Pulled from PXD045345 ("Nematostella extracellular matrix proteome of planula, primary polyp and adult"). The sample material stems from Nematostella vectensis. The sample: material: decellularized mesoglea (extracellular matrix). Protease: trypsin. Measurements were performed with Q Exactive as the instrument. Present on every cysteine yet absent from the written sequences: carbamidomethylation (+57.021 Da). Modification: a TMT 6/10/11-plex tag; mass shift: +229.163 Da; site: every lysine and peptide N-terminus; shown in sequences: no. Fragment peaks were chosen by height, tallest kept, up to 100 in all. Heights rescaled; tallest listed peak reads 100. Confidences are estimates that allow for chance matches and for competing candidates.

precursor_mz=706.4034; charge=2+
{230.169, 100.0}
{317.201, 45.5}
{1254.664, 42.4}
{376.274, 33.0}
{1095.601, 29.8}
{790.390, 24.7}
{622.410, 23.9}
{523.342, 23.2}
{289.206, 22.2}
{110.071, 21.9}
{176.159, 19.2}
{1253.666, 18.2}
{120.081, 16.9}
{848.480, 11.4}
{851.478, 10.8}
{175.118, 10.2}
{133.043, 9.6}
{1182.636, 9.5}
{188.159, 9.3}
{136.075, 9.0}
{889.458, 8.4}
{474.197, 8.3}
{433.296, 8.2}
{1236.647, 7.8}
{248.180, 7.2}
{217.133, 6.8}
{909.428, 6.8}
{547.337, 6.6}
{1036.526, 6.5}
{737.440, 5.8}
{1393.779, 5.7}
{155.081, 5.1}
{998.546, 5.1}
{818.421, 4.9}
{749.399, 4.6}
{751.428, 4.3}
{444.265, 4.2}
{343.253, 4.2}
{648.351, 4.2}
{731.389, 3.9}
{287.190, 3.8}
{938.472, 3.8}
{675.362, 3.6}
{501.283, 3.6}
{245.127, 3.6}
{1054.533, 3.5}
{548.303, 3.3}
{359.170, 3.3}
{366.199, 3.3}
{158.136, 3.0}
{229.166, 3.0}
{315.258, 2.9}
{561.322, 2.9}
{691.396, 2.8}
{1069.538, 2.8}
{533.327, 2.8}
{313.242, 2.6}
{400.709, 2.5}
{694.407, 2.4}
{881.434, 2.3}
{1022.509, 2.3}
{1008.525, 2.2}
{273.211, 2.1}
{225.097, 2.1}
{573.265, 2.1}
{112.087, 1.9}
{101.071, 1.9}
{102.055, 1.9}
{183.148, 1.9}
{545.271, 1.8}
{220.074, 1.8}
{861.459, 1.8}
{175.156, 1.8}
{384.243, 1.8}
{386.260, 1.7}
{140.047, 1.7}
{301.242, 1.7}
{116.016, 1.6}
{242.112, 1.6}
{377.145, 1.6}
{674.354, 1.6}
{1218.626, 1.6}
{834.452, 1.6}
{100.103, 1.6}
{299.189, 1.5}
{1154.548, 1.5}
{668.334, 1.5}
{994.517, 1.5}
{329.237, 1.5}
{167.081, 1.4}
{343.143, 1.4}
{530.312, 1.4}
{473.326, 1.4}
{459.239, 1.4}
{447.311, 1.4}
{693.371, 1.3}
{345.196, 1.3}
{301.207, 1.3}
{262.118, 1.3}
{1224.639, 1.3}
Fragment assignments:
* 376.274 = y1 +K
* 523.342 = y2 +F
* 622.410 = y3 +V
* 737.440 = y4 +D
* 851.478 = y5 +N
* 998.546 = y6 +F
* 1095.601 = y7 +P
* 548.303 = y7++
* 317.201 = b1 +S
* 561.322 = b3 +PF
* 675.362 = b4 +N
* 790.390 = b5 +D
* 889.458 = b6 +V
* 1036.526 = b7 +F
* 834.452 = y5-NH3
* 289.206 = a1
* 386.260 = a2
* 533.327 = a3
* 861.459 = a6
* 1008.525 = a7
* 359.170 = internal PFN
* 377.145 = internal FND
* 474.197 = internal PFND
* 573.265 = internal PFNDV
* 120.081 = imm. F
* 230.169 = cleaved tag
Ranked matches:
* SPFNDVFK (99%)
PTMs: only the fixed ones | Elemental formula: C61[13C]8H104N12[15N]2O17 | Precursor mass error: +0.7 ppm | Intensity explained: 53% | Residues the ladder does not order: none